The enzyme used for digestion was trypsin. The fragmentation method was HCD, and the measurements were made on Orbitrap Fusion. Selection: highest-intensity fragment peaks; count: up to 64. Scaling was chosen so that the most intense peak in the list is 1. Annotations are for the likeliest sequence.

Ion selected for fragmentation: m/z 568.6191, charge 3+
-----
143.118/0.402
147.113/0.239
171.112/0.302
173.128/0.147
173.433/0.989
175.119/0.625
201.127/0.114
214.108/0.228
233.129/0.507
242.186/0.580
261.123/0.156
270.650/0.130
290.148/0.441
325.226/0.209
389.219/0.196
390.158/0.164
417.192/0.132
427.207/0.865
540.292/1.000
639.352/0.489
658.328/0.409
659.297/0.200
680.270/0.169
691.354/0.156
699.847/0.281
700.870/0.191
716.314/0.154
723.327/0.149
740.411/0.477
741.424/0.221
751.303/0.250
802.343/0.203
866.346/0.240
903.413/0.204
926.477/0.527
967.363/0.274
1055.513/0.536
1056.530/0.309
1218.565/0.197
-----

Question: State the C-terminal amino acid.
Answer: Arginine (R)

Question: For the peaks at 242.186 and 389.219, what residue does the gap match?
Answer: With a residue mass of 147.035, methionine (M) with oxidation matches the gap of 147.033.

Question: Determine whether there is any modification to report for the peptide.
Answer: Yes, namely oxidation on M3.

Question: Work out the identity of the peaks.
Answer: y1 at 175.119; y2 at 290.148; y3 at 427.207; y3++ at 214.108; y4 at 540.292; y4++ at 270.650; y5 at 639.352; y6 at 740.411; y8 at 926.477; y9 at 1055.513; y10 at 1218.565; y11++ at 658.328; b2 at 242.186; b3 at 389.219; y12-NH3++ at 723.327; b3-CH4SO at 325.226; int(PY-CO) at 233.129; int(PY) at 261.123

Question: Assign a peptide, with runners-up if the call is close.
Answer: {"LKM[Oxidation]PYEGETVIHDR": "confident, 99%"}

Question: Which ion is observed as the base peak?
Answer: The peak at m/z 540.292 comes from y4, that is, the last 4 residues (IHDR), charge 1+.

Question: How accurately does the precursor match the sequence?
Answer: Taking 568.6189 as the calculated m/z, the error equals +0.4 ppm.